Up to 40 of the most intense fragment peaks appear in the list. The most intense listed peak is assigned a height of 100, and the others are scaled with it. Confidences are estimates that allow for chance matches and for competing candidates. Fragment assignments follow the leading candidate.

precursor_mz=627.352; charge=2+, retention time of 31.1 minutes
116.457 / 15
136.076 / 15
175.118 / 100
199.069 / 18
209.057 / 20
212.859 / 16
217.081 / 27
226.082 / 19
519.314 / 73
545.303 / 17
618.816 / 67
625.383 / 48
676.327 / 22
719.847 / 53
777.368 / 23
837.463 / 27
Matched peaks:
m/z 175.118: y1
m/z 519.314: y10^2
m/z 217.081: b2
m/z 199.069: b2-H2O
Proposed peptide: TDSPARPGLIAR (confidence 60%)
Measured neutral mass: 1252.689 Da

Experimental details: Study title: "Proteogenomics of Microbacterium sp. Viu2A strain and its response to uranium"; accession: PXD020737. This sample is of Microbacterium sp. origin. Recorded for this sample: strain: Viu2A. Peptides were produced with trypsin as the protease. Tandem mass spectra were obtained on Q Exactive HF.